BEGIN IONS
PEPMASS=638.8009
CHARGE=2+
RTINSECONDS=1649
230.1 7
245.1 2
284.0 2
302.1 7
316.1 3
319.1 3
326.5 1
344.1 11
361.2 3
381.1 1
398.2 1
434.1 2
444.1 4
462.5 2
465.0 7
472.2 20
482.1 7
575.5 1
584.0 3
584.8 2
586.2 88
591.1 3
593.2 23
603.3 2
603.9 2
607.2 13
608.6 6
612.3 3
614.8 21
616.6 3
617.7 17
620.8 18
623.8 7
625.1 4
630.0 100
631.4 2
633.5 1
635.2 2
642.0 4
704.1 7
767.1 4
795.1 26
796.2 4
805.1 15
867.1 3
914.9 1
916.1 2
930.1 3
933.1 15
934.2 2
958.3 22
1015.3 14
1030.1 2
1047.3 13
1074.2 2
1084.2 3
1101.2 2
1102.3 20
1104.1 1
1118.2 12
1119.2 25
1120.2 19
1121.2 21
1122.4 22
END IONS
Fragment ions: [(630.0, "prec-H2O²⁺"), (795.1, "b4"), (958.3, "b5"), (1102.3, "b7"), (472.2, "b2"), (805.1, "y6"), (1015.3, "b6"), (607.2, "a3"), (344.1, "b1"), (482.1, "y4"), (465.0, "y4-NH3"), (642.0, "y5"), (625.1, "y5-NH3"), (444.1, "a2"), (796.2, "b4 iso1"), (316.1, "a1"), (319.1, "y3"), (635.2, "b3")]
Suggested sequence: [+229.1629]-NQYC[+57.0215]YGSR (almost certain, 99%)
Calculated monoisotopic mass: 1275.5869 Da | Precursor mass error: +0.3 ppm | Explained intensity: 42% | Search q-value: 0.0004 | Protein: FAST kinase domain-containing protein 5, mitochondrial (Fastkd5, Q7TMV3) | Protein positions: 703-710 | Neutral mass: 1275.587 Da | Residues whose order the peaks leave open: none

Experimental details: The sample was obtained from Mus musculus. Digestion was done with trypsin. Note that fragmentation was by CID. Expect fragment mass errors of up to 0.5 m/z.